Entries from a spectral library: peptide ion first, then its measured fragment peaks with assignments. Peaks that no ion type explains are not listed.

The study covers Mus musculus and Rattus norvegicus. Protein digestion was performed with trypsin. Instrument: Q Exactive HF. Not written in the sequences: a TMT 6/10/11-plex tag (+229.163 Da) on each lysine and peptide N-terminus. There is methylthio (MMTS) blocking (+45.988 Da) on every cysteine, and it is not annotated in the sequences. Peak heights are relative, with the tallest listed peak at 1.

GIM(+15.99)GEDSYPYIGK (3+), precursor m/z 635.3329
136.075; 0.960 = immonium Y / 159.076; 0.021 = int. GE-CO /
185.055; 0.016 = int. DS-H2O / 187.070; 0.067 = int. GE /
203.065; 0.026 = int. DS / 230.169; 0.381 = cleaved tag /
233.127; 0.527 = int. YP-CO / 259.195; 0.060 = a1 /
261.122; 0.317 = int. YP / 287.190; 0.237 = b1 /
372.278; 0.401 = a2 / 374.204; 0.052 = int. PYI /
376.273; 0.196 = y1 / 400.273; 0.316 = b2 /
403.749; 0.145 = y5²⁺ / 433.295; 1.000 = y2 /
483.311; 0.065 = b3-CH4SO / 540.332; 0.068 = b4-CH4SO /
546.378; 0.753 = y3 / 547.309; 0.193 = b3 /
604.328; 0.107 = b4 / 669.374; 0.088 = b5-CH4SO /
709.440; 0.301 = y4 / 733.371; 0.125 = b5 /
784.397; 0.334 = b6-CH4SO / 806.492; 0.834 = y5 /
848.398; 0.192 = b6 / 871.432; 0.133 = b7-CH4SO /
907.434; 0.023 = a7 / 917.417; 0.230 = b7-H2O /
935.428; 0.312 = b7 / 1034.495; 0.080 = b8-CH4SO /
1070.495; 0.129 = a8 / 1080.479; 0.076 = b8-H2O /
1098.492; 0.288 = b8
Probability: 0.99

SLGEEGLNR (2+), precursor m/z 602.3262
112.086; 0.060 = immonium R-NH3 / 158.091; 0.180 = y1-NH3 /
175.118; 0.469 = y1 / 230.169; 1.000 = cleaved tag /
272.132; 0.112 = y2-NH3 / 286.148; 0.031 = y5-NH3²⁺ /
317.199; 0.144 = b1 / 430.281; 0.132 = b2 /
459.263; 0.060 = y4 / 487.304; 0.066 = b3 /
588.305; 0.045 = y5 / 588.348; 0.100 = a4 /
593.322; 0.039 = parent-H2O²⁺ / 593.814; 0.050 = parent-NH3²⁺ /
616.346; 0.208 = b4 / 717.387; 0.040 = a5 /
745.385; 0.112 = b5 / 802.404; 0.164 = b6 /
915.486; 0.105 = b7
Probability: 0.99

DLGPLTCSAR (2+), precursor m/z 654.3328
112.086; 0.063 = immonium R-NH3 / 158.091; 0.233 = y1-NH3 /
175.118; 0.496 = y1 / 229.128; 0.066 = y2-NH3 /
230.168; 1.000 = cleaved tag / 316.160; 0.037 = y3-NH3 /
345.195; 0.502 = b1 / 430.282; 0.206 = a2 /
458.277; 0.184 = b2 / 515.299; 0.442 = b3 /
697.440; 0.063 = a5 / 725.435; 0.123 = b5 /
793.363; 0.049 = y7 / 826.481; 0.040 = b6 /
850.385; 0.133 = y8 / 963.464; 0.249 = y9
Probability: 0.99

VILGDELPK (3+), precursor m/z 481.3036
230.169; 0.599 = cleaved tag / 237.166; 0.249 = y2²⁺ /
245.075; 0.034 = int. DE / 286.138; 0.010 = int. LGD /
301.242; 0.219 = a1 / 329.236; 0.355 = b1 /
359.246; 0.011 = y1-NH3 / 376.273; 0.464 = y1 /
414.325; 0.050 = a2 / 442.320; 0.306 = b2 /
473.326; 1.000 = y2 / 555.404; 0.148 = b3 /
586.411; 0.010 = y3 / 612.425; 0.076 = b4 /
727.451; 0.431 = b5 / 828.498; 0.102 = a6 /
856.493; 0.505 = b6 / 969.577; 0.031 = b7
Probability: 0.99

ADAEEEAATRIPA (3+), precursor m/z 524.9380
112.087; 0.148 = immonium R-NH3 / 155.081; 0.060 = int. AT-H2O /
173.091; 0.074 = int. AT / 187.107; 0.652 = y2 /
230.169; 0.511 = cleaved tag / 231.096; 0.046 = int. EE-CO /
241.080; 0.148 = int. EE-H2O / 258.155; 0.081 = int. TR /
259.091; 0.102 = int. EE / 273.211; 0.093 = a1 /
301.206; 0.128 = b1 / 329.191; 0.159 = int. ATR /
400.228; 0.131 = int. AATR / 416.232; 1.000 = b2 /
456.291; 0.096 = y4 / 459.274; 0.116 = a3 /
487.269; 0.579 = b3 / 557.338; 0.341 = y5 /
588.315; 0.236 = a4 / 616.310; 0.814 = b4 /
628.374; 0.542 = y6 / 637.311; 0.614 = b10²⁺ /
681.402; 0.043 = y7-H2O / 693.853; 0.100 = b11²⁺ /
699.410; 0.405 = y7 / 717.359; 0.108 = a5 /
745.352; 0.604 = b5 / 810.444; 0.044 = y8-H2O /
828.453; 0.132 = y8 / 846.401; 0.063 = a6 /
874.394; 0.264 = b6
Probability: 0.99

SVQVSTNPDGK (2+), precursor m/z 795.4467
230.169; 1.000 = cleaved tag / 289.206; 0.339 = a1 /
317.200; 0.596 = b1 / 388.272; 0.133 = a2 /
416.270; 0.311 = b2 / 433.294; 0.846 = y2 /
544.326; 0.459 = b3 / 643.394; 0.097 = b4 /
645.374; 0.223 = y4 / 730.424; 0.094 = b5 /
786.436; 0.109 = parent-H2O²⁺ / 831.471; 0.123 = b6 /
945.516; 0.266 = b7 / 947.496; 0.113 = y7 /
1157.595; 0.290 = b9
Probability: 0.99